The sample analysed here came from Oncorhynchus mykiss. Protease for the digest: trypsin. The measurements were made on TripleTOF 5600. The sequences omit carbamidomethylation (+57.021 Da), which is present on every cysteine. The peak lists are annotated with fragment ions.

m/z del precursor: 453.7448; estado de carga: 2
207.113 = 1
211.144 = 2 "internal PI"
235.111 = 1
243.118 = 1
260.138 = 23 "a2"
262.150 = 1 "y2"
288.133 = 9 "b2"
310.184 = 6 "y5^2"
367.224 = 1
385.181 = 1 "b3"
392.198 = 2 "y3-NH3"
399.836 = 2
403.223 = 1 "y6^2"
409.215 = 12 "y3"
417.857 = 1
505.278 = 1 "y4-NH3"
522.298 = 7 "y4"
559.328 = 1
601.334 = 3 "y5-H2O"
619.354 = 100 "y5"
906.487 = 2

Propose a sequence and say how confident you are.
TWPIFSR
Est. probability: 0.99

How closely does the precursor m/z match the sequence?
Compared with the calculated m/z (453.7452), the error amounts to -1.0 ppm.

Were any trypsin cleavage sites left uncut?
It has none.

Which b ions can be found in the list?
b2 and b3.